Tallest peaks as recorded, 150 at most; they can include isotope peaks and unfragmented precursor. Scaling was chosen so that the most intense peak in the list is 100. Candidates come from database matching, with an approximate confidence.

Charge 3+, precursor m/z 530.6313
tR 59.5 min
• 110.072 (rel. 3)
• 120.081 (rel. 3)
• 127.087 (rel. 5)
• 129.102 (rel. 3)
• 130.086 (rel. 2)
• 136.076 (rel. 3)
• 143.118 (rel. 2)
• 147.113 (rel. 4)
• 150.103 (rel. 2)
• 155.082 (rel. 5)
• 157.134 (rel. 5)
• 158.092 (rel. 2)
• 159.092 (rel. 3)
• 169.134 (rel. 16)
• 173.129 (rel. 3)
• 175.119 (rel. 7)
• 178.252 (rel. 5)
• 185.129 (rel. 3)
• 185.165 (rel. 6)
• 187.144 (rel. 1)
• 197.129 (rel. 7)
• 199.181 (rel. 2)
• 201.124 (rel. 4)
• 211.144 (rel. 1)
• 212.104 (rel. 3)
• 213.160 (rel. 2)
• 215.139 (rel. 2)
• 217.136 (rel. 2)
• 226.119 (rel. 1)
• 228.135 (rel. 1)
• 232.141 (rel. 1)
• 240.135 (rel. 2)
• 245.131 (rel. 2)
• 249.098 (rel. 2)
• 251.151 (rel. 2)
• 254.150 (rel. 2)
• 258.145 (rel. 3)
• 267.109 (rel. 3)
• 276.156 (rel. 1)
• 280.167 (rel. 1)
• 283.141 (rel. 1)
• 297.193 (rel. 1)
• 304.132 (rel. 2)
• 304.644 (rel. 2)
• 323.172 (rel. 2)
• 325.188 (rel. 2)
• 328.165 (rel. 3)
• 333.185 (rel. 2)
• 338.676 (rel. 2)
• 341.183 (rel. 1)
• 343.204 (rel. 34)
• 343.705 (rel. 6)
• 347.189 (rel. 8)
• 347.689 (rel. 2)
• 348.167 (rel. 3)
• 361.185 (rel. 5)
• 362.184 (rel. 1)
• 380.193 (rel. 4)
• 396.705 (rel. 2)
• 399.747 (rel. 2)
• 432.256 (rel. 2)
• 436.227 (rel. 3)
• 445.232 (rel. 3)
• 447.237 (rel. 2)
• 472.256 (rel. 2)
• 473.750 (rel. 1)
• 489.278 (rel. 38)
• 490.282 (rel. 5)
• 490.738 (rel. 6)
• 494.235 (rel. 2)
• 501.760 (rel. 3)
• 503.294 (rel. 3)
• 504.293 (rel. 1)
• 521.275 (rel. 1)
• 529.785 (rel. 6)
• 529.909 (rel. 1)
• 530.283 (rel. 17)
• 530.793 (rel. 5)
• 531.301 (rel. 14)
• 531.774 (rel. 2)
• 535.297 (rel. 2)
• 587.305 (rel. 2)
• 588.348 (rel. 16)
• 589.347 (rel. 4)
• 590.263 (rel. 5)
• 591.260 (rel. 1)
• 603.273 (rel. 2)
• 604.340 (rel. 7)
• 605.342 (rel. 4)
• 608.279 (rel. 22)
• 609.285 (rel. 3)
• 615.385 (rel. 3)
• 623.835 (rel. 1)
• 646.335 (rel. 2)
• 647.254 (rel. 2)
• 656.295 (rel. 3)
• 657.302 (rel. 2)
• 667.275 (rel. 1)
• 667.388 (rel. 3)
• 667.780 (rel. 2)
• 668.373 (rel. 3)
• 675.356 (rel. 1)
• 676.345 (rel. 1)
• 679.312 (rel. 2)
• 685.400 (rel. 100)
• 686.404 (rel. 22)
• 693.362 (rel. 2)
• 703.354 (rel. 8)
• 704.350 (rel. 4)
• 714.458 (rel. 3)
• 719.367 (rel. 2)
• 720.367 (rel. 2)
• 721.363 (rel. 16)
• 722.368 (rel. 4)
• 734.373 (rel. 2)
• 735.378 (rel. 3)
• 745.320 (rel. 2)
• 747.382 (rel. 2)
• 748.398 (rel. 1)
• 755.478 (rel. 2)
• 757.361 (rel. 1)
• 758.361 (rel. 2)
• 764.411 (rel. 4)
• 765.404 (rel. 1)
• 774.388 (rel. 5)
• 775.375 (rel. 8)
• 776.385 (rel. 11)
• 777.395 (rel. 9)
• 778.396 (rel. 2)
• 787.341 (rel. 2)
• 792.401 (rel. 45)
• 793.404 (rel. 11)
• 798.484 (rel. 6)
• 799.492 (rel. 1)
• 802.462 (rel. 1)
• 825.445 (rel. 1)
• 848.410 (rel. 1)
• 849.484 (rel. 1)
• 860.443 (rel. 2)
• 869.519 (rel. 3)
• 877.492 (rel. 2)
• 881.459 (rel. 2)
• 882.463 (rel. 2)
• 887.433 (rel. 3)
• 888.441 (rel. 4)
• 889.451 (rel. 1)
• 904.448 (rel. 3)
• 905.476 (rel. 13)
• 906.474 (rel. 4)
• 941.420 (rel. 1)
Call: EHLNNLAIPVGSLGR
Match probability: 99%
Mods: none
Precursor error: +2.2 ppm
Backbone bonds with an ion: 12 of 14
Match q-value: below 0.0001
Measured neutral mass: 1588.872 Da
Order not fixed by the main ion series: E1-H2, S12-L13
Peak assignments: 685.400 y7, 792.401 b7, 489.278 y5, 343.204 y7++, 686.404 y7 M+1, 608.279 b5, 169.134 PV-CO internal, 588.348 y6, 721.363 b6, 905.476 b8, 793.404 b7 M+1, 775.375 b7-NH3, 703.354 b6-H2O, 197.129 PV internal, 175.119 y1, 343.705 y7++ M+1, 798.484 y8, 157.134 LA-CO internal, 361.185 b6++, 490.282 y5 M+1, 774.388 b7-H2O, 590.263 b5-H2O, 722.368 b6 M+1, 764.411 a7, 906.474 b8 M+1, 589.347 y6 M+1, 380.193 b3, 201.124 SL internal, 609.285 b5 M+1, 267.109 b2, 668.373 y7-NH3, 110.072 imm. H, 173.129 SL-CO internal, 667.388 y7-H2O, 258.145 GSL internal, 185.129 LA internal, 869.519 y9, 158.092 y1-NH3, 472.256 y5-NH3, 304.644 b5++, 877.492 a8, 432.256 y4, 494.235 b4, 396.705 b7++, 254.150 PVG internal, 249.098 b2-H2O, 251.151 HL internal, 399.747 y8++, 240.135 GSL-H2O internal, 799.492 y8 M+1, 211.144 IP internal, 232.141 y2, 362.184 b3-H2O, 341.183 PVGS internal, 228.135 LN internal

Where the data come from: Biological source: Moorella thermoacetica ATCC 39073. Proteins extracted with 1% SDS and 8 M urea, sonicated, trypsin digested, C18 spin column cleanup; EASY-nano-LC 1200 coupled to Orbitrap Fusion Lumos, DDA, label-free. Experimental condition: strain: ATCC 39073. Digestion was done with trypsin. Fragmentation by HCD; spectra measured on Orbitrap Fusion Lumos.